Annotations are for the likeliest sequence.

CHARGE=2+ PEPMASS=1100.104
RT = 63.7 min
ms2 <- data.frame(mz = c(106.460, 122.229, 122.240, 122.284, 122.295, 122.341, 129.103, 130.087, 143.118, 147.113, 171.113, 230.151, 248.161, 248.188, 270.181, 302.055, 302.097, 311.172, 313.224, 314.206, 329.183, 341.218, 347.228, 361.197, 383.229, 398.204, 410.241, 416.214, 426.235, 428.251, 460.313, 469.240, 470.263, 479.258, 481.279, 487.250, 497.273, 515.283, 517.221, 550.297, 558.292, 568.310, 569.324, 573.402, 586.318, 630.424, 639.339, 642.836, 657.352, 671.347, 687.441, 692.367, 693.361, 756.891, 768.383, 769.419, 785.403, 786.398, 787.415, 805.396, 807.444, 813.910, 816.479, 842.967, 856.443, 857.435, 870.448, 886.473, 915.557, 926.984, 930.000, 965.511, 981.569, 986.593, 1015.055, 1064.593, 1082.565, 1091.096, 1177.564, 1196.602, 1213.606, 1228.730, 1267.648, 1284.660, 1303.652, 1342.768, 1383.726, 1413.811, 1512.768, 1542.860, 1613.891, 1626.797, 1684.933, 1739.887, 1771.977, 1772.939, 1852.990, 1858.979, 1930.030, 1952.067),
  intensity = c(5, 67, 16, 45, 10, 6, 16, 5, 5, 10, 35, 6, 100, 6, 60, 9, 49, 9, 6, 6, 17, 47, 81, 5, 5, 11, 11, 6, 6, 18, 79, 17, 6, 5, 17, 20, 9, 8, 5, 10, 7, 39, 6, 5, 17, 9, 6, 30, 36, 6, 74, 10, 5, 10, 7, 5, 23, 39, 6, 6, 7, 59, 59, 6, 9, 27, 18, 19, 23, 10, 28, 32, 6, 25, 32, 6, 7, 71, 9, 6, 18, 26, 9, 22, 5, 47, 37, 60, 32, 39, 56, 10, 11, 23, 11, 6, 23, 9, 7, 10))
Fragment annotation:
| m/z | ion |
|---|---|
| 147.113 | y1+ +K |
| 248.161 | y2+ +T |
| 347.228 | y3+ +V |
| 460.313 | y4+ +L |
| 573.402 | y5+ +I |
| 630.424 | y6+ +G |
| 687.441 | y7+ +G |
| 816.479 | y8+ +E |
| 915.557 | y9+ +V |
| 986.593 | y10+ +A |
| 1228.730 | y12+ +KN |
| 1342.768 | y13+ +N |
| 1413.811 | y14+ +A |
| 1542.860 | y15+ +E |
| 1613.891 | y16+ +A |
| 807.444 | y16++ |
| 1684.933 | y17+ +A |
| 842.967 | y17++ |
| 1771.977 | y18+ +S |
| 886.473 | y18++ |
| 1858.979 | y19+ +S |
| 930.000 | y19++ |
| 1930.030 | y20+ +A |
| 965.511 | y20++ |
| 1015.055 | y21++ +V |
| 1064.593 | y22++ +V |
| 171.113 | b2+ +AV |
| 270.181 | b3+ +V |
| 341.218 | b4+ +A |
| 428.251 | b5+ +S |
| 515.283 | b6+ +S |
| 586.318 | b7+ +A |
| 657.352 | b8+ +A |
| 786.398 | b9+ +E |
| 857.435 | b10+ +A |
| 550.297 | b12++ +NK |
| 1213.606 | b13+ +N |
| 1284.660 | b14+ +A |
| 642.836 | b14++ |
| 1383.726 | b15+ +V |
| 692.367 | b15++ |
| 1512.768 | b16+ +E |
| 756.891 | b16++ |
| 785.403 | b17++ +G |
| 1626.797 | b18+ +G |
| 813.910 | b18++ |
| 1739.887 | b19+ +I |
| 870.448 | b19++ |
| 1852.990 | b20+ +L |
| 926.984 | b20++ |
| 1952.067 | b21+ +V |
| 129.103 | y1-H2O+ |
| 130.087 | y1-NH3+ |
| 230.151 | y2-H2O+ |
| 410.241 | b5-H2O+ |
| 497.273 | b6-H2O+ |
| 568.310 | b7-H2O+ |
| 639.339 | b8-H2O+ |
| 768.383 | b9-H2O+ |
| 1082.565 | b12-NH3+ |
| 1196.602 | b13-NH3+ |
| 1267.648 | b14-NH3+ |
| 805.396 | b18-NH3++ |
| 143.118 | a2+ |
| 313.224 | a4+ |
| 1091.096 | prec-H2O++ |
| 314.206 | int LVT |
Sequence: AVVASSAAEANKNAVEGGILVTK
Posterior probability: 0.99
Not ruled out: none found
Mods: none
Chemical formula: C94H163N27O33
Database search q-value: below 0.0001
Source protein: Pyruvate kinase (BSQ49_06445, A0A3Q8CXL4)
Position in protein: 492-514
Order not fixed by the main ion series: none

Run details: Recorded for this sample: organism: Liquorilactobacillus hordei; strain: TMW 1.1822; material: whole culture cells; treatment: none (single culture); time: 10 hour; medium: water kefir medium. Proteolysis: trypsin. Recorded with HCD fragmentation (instrument: Q Exactive HF).